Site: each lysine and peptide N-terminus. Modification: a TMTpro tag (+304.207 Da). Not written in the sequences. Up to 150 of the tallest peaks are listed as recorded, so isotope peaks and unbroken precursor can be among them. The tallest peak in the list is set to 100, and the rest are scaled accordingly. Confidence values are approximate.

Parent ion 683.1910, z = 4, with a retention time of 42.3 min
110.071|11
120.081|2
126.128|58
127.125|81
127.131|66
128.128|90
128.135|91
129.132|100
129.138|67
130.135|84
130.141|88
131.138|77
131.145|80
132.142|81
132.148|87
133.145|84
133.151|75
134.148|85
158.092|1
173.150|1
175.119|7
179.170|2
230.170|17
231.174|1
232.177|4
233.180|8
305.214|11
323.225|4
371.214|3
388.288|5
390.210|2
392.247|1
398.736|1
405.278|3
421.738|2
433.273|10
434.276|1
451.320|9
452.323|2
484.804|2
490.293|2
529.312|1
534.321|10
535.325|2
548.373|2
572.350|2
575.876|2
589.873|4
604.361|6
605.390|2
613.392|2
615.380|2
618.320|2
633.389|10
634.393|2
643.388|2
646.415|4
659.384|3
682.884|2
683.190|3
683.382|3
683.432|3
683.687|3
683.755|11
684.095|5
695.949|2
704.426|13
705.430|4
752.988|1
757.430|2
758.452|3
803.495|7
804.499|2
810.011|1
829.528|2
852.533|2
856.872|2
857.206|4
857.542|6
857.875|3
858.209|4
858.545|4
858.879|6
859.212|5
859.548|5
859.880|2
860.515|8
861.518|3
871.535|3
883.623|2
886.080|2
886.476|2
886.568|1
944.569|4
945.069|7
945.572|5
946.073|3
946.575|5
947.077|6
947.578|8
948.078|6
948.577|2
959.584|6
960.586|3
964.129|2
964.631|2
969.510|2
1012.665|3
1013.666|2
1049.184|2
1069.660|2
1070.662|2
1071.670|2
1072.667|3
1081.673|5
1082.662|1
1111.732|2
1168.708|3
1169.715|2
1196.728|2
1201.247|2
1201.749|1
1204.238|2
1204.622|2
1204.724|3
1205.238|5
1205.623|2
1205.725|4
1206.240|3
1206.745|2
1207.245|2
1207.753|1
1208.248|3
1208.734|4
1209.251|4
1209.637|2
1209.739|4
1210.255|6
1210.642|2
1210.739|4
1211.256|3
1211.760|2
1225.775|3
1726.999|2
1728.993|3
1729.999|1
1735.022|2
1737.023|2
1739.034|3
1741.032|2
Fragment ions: y1+ 451.320, y2+ 883.623, y3+ 1012.665, y4+ 1111.732, y5+ 1225.775, y5++ 613.392, y7++ 886.080, y9++ 964.129, y11++ 1049.184, b1+ 433.273, b2+ 534.321, b3+ 633.389, b4+ 704.426, b5+ 803.495, b6+ 860.515, b7+ 959.584, b8+ 1072.667, b9++ 752.988, b10++ 810.011, b3-H2O+ 615.380, a1+ 405.278, a3+ 605.390, precursor++++ 683.190, cleaved tag 305.214, reporter 126.128, reporter 127.125, reporter 127.131, reporter 128.128, reporter 128.135, reporter 129.132, reporter 129.138, reporter 130.135, reporter 130.141, reporter 131.138, reporter 131.145, reporter 132.142, reporter 132.148, reporter 133.145, reporter 133.151, reporter 134.148, b1+ 13C 434.276, y1+ 13C 452.323, b2+ 13C 535.325, b3+ 13C 634.393, b4+ 13C 705.430, b5+ 13C 804.499, b6+ 13C 861.518, b7+ 13C 960.586, y9++ 13C 964.631, y3+ 13C 1013.666
ID: QTVAVGVIKNVEKK
Confidence in the match: confident
Modified residues: only the fixed ones; Chemical formula: C99[13C]28H221N23[15N]8O32; Calculated monoisotopic mass: 2728.7321 Da; Mass error: +1.0 ppm; Backbone bonds with an ion: 13 of 13; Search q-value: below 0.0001; Protein: Elongation factor 1-alpha 2 (EEF1A2, Q05639); Location: 431-444; Species: Homo sapiens; Neutral mass: 2728.735 Da

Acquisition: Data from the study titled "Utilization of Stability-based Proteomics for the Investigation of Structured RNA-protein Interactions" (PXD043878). Species sampled: Homo sapiens. Sample details: strain: LNCaP; material: nuclear lysate. The proteins underwent trypsin digestion. Precursors were fragmented using HCD; instrument: Orbitrap Exploris 480.